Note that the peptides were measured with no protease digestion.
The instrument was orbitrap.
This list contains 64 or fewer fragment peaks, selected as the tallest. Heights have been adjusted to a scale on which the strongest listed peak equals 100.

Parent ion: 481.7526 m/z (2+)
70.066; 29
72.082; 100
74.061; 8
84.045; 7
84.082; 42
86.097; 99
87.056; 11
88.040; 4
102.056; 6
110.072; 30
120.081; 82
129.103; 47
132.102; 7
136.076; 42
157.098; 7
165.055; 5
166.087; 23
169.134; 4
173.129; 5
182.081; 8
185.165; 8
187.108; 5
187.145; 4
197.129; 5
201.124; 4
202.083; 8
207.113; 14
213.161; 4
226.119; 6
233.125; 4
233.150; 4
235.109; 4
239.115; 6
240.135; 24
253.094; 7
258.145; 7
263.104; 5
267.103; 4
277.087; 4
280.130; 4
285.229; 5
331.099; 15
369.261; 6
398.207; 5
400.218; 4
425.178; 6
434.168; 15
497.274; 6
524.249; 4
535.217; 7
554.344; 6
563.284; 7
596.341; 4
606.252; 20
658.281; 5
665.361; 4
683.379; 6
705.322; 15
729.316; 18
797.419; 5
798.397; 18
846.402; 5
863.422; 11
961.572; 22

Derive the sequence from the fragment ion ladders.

For the precursor at m/z 481.7526 in charge state 2+, the neutral mass is 961.491 Da.

Beginning at water plus a proton (19.018), read the y ions from the C-terminus:
y1 166.087: +147.069 = F
y2 280.130: +114.043 = N
y 563.284: +283.154 = a gap of unknown composition
y 863.422: +300.138 = a mass that would fit H + Y, or N + W
Between the last y ion and the whole peptide (MH+): 99.08 = V

Reading from the N-terminal end, the b series starts at a proton (1.007):
b 157.098: +156.091 = a mass that would fit R, or G + V
b 400.218: +243.120 = a mass that would fit D + K, or G + W, or R + S
b 497.274: +97.056 = P
b 596.341: +99.067 = V
b 683.379: +87.038 = S
b 797.419: +114.040 = N
The last b ion falls 147.07 short of MH+ minus water, which corresponds to F

Between the cleavages of b 157.098 and y 863.422, by the precursor mass: 57.01 = G

These steps get as far as VG<gap 243.120>PVSNF, leaving the gaps open.

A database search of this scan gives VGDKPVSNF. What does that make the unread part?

- DK: calculated 243.122, observed 243.120
The whole peptide comes to 961.487 Da, against 961.491 measured.

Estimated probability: 99%
Peaks accounted for: 70.066 = imm P, 72.082 = imm V, 84.082 = imm K-NH3, 87.056 = imm N, 88.040 = imm D, 120.081 = imm F, 129.103 = a2, 157.098 = b2, 166.087 = y1, 169.134 = int(PV-CO), 187.108 = int(VS), 197.129 = int(PV), 202.083 = int(SN), 240.135 = b5-H2O^2+, 263.104 = y2-NH3, 280.130 = y2, 398.207 = int(GDKP), 400.218 = b4, 497.274 = b5, 563.284 = y5, 596.341 = b6, 665.361 = b7-H2O, 683.379 = b7, 797.419 = b8, 846.402 = y8-NH3, 863.422 = y8